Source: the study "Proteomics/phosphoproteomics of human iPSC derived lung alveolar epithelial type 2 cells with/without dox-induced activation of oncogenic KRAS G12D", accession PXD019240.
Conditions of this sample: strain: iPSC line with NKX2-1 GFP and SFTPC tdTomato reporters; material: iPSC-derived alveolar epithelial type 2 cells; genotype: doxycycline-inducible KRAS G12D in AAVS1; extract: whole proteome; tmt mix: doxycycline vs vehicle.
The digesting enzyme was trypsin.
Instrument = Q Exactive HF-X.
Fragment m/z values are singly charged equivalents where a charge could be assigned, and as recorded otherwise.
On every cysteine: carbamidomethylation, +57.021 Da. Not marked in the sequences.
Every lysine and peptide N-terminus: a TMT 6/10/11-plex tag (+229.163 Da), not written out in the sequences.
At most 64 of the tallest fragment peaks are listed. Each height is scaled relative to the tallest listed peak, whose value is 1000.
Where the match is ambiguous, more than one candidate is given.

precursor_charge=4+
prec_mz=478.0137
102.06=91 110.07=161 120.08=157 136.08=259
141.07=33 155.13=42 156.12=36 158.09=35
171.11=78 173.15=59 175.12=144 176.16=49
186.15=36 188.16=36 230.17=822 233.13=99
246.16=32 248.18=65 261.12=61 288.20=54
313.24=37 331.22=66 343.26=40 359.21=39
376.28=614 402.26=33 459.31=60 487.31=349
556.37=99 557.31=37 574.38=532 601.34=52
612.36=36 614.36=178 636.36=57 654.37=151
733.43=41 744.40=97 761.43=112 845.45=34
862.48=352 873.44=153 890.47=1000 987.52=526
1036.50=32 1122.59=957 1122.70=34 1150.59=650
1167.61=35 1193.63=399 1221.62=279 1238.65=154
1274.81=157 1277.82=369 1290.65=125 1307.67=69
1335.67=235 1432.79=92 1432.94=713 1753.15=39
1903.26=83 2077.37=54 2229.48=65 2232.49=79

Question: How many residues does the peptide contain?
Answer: Residues: 13.

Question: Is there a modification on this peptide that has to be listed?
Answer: No, nothing to report.

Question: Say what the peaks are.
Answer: 102.06 -> imm. E | 120.08 -> imm. F | 136.08 -> imm. Y | 230.17 -> cleaved tag | 233.13 -> internal PY-CO | 261.12 -> internal PY | 376.28 -> y1 | 459.31 -> y2-H2O | 556.37 -> y3-H2O | 574.38 -> y3 | 614.36 -> b4 | 733.43 -> a5 | 744.40 -> b5-NH3 | 761.43 -> b5 | 862.48 -> a6 | 873.44 -> b6-NH3 | 890.47 -> b6 | 987.52 -> b7 | 1122.59 -> a8 | 1150.59 -> b8 | 1193.63 -> a9 | 1221.62 -> b9 | 1307.67 -> a10 | 1335.67 -> b10

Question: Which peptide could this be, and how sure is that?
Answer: GGNRFEPYANPTK
Conf.: 99%

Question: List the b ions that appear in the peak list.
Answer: b4, b5, b6, b7, b8, b9 and b10.